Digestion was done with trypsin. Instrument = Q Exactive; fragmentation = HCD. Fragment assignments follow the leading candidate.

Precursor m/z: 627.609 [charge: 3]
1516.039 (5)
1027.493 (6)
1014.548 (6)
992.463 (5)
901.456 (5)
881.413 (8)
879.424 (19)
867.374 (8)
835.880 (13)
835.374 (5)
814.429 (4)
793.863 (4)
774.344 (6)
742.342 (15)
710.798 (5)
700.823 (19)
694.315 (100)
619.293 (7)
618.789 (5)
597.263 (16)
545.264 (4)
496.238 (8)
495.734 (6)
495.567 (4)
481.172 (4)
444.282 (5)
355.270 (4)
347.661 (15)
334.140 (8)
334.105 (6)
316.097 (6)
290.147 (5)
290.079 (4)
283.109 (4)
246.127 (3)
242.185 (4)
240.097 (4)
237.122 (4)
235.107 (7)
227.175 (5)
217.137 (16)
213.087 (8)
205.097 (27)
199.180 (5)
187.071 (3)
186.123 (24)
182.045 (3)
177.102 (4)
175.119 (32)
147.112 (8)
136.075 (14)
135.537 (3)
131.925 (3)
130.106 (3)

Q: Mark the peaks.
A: 175.119 = y1, 290.147 = y2, 597.263 = y5, 694.315 = y6, 347.661 = y6 2+, 879.424 = y8, 619.293 = y11 2+, 700.823 = y12 2+, 774.344 = y13 2+, 867.374 = y15 2+, 205.097 = b2, 334.140 = b3, 481.172 = b4, 495.734 = y9-NH3 2+, 742.342 = y13-CH4SO 2+, 835.374 = y15-CH4SO 2+, 177.102 = a2, 186.123 = int GK, 187.071 = int GE, 316.097 = int GEM(ox)-H2O, 334.105 = int GEM(ox), 136.075 = imm. Y

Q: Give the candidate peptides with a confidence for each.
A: FGEM(ox)YTEQGKPSGYDR [confident]

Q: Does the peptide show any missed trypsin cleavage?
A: Count: 0.

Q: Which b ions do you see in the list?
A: b2, b3 and b4.